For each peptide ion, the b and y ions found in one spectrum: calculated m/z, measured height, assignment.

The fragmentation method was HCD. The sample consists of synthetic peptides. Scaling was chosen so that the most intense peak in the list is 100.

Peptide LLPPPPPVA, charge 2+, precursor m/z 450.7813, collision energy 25
189.123 [7.1] [y2]
227.175 [70.1] [b2]
286.176 [15.9] [y3]
324.228 [2.9] [b3]
383.229 [18.8] [y4]
421.281 [12.8] [b4]
480.282 [60.1] [y5]
518.334 [34.3] [b5]
577.334 [25.9] [y6]
615.386 [32.7] [b6]
674.387 [100.0] [y7]
712.439 [3.6] [b7]

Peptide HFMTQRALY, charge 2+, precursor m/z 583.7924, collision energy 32
182.081 [12.7] [y1]
285.135 [57.5] [b2]
295.165 [1.5] [y2]
366.202 [0.5] [y3]
401.195 [6.6] [b6^2]
416.175 [4.1] [b3]
436.713 [10.7] [b7^2]
493.255 [15.2] [b8^2]
522.303 [2.7] [y4]
645.281 [0.9] [b5]
650.362 [5.5] [y5]
751.410 [24.2] [y6]
801.382 [0.8] [b6]
872.420 [1.4] [b7]
882.450 [100.0] [y7]
985.504 [4.0] [b8]
1029.519 [84.5] [y8]

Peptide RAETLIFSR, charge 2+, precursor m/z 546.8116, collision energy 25
175.119 [81.2] [y1]
228.146 [9.7] [b2]
262.151 [8.9] [y2]
357.188 [64.9] [b3]
409.219 [10.9] [y3]
458.236 [15.5] [b4]
571.320 [29.5] [b5]
684.404 [100.0] [b6]
736.435 [55.5] [y6]
831.472 [53.6] [b7]
865.478 [14.8] [y7]
918.504 [56.7] [b8]
936.515 [70.4] [y8]

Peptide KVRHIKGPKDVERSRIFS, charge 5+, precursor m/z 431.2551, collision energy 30
106.050 [7.7] [y1]
192.640 [0.8] [b3^2]
253.118 [3.5] [y2]
261.169 [3.5] [b4^2]
306.199 [1.2] [b8^3]
317.711 [5.4] [b5^2]
348.898 [6.4] [b9^3]
381.758 [1.8] [b6^2]
383.222 [7.7] [y6^2]
387.240 [2.8] [b10^3]
410.269 [3.5] [b7^2]
445.246 [13.2] [y11^3]
447.743 [11.1] [y7^2]
458.796 [24.3] [b8^2]
464.253 [19.0] [y12^3]
497.277 [44.0] [y8^2]
506.951 [11.8] [y13^3]
522.843 [2.5] [b9^2]
544.646 [9.1] [y14^3]
554.791 [100.0] [y9^2]
590.332 [6.2] [y15^3]
609.336 [2.8] [y5]
618.838 [16.0] [y10^2]
634.415 [5.2] [b5]
667.365 [5.6] [y11^2]
695.875 [15.4] [y12^2]
759.923 [2.5] [y13^2]

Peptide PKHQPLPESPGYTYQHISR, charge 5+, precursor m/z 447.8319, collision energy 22
175.119 [1.2] [y1]
226.155 [1.2] [b2]
246.140 [0.9] [b4^2]
256.651 [1.8] [y4^2]
262.151 [5.3] [y2]
266.826 [1.7] [b7^3]
302.159 [3.2] [y7^3]
309.840 [2.2] [b8^3]
320.680 [1.9] [y5^2]
338.850 [1.8] [b9^3]
351.208 [10.1] [b6^2]
356.514 [3.6] [y8^3]
375.235 [6.4] [y3]
399.735 [8.6] [b7^2]
402.212 [17.7] [y6^2]
407.872 [100.0] [y10^3]
436.883 [7.2] [y11^3]
452.735 [43.4] [y7^2]
464.256 [48.8] [b8^2]
491.272 [2.8] [b4]
507.772 [86.3] [b9^2]
512.294 [13.0] [y4]
534.267 [27.3] [y8^2]
562.778 [52.6] [y9^2]
584.809 [24.9] [b11^2]
611.304 [44.9] [y10^2]
640.353 [7.6] [y5]
654.820 [3.7] [y11^2]
666.341 [4.2] [b12^2]
701.409 [6.4] [b6]
803.416 [5.2] [y6]
904.464 [3.6] [y7]

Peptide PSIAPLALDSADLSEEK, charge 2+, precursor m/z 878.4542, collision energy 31
147.113 [4.3] [y1]
185.092 [43.3] [b2]
276.155 [5.6] [y2]
298.176 [69.2] [b3]
369.213 [56.2] [b4]
405.198 [2.4] [y3]
466.266 [4.8] [b5]
492.230 [9.8] [y4]
579.350 [5.0] [b6]
605.314 [12.1] [y5]
650.387 [6.6] [b7]
694.351 [23.4] [y13^2]
720.341 [6.9] [y6]
729.870 [7.1] [y14^2]
763.471 [2.1] [b8]
791.378 [4.8] [y7]
993.437 [16.8] [y9]
1106.521 [19.1] [y10]
1151.594 [2.1] [b12]
1177.558 [21.0] [y11]
1290.642 [7.6] [y12]
1351.710 [0.6] [b14]
1387.695 [100.0] [y13]
1458.732 [18.9] [y14]
1571.816 [3.1] [y15]
1658.848 [2.2] [y16]